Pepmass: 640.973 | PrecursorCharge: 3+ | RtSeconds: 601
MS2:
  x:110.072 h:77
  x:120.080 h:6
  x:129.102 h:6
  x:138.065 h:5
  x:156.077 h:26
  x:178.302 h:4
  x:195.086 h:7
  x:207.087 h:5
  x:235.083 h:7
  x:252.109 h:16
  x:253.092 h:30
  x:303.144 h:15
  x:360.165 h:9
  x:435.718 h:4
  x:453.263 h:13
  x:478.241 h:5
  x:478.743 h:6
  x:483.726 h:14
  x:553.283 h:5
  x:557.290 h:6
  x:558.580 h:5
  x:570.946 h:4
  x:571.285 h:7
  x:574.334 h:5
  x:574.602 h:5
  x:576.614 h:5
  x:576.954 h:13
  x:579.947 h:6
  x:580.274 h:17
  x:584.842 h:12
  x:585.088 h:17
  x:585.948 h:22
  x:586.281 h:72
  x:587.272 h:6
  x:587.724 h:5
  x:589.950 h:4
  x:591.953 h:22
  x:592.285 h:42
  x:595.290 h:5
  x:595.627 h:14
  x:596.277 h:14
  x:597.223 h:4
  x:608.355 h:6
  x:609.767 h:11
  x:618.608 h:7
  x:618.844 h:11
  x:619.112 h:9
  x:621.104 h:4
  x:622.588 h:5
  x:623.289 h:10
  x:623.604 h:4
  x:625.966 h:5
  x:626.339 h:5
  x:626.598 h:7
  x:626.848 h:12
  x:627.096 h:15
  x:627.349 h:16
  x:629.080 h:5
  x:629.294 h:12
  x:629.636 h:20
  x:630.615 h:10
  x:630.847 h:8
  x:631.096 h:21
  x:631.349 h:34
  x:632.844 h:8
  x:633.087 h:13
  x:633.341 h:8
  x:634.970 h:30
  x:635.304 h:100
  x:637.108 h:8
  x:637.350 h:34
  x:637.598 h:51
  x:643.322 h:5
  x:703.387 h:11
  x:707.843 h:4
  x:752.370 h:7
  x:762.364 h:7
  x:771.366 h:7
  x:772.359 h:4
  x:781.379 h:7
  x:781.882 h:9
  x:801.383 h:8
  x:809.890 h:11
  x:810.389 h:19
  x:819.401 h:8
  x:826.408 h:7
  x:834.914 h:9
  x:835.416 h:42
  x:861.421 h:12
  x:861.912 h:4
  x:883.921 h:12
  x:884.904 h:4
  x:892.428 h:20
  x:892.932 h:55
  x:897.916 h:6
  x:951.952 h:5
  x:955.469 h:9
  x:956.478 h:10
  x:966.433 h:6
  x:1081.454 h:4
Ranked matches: {"HNKQ(+0.98)EGRDHDKSKGHF": "weak, 55%", "HN(+0.98)KQEGRDHDKSKGHF": "very weak, 30%"}
Too few site-determining ions to place the modification firmly.
Protein's organism: Homo sapiens
Neutral mass: 1919.897 Da
Fragment assignments (top candidate):
- precursor-NH3 3+, 635.304
- imm(H), 110.072
- y14 2+, 835.416
- precursor-H2O 3+, 634.970
- y15 2+, 892.428
- b14 2+ 13C, 810.389
- b2, 252.109
- y2, 303.144
- b8 2+, 483.726
- y15-NH3 2+, 883.921
- y6, 703.387
- b10 2+, 609.767
- b14 2+, 809.890
- y8 13C, 956.478
- y8, 955.469
- y3, 360.165
- b13 2+ 13C, 781.882
- y7-NH3, 801.383
- b13 2+, 781.379
- y13-H2O 2+, 762.364
- y14-H2O 2+, 826.408
- b2-NH3, 235.083
- y13 2+, 771.366
- y8 2+ 13C, 478.743
- y5-H2O, 557.290
- imm(F), 120.080
- b8, 966.433
- y8 2+, 478.241
- y15 3+, 595.290
- b13-H2O 2+, 772.359

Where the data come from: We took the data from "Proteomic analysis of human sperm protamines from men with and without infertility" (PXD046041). The origin of the sample is Homo sapiens. Recorded for this sample: material: sperm; extract: acid-extracted protamines, gel bands of protamine 1 and 2. Proteins were subjected to digestion with chymotrypsin. Instrument of acquisition: Orbitrap Fusion Lumos.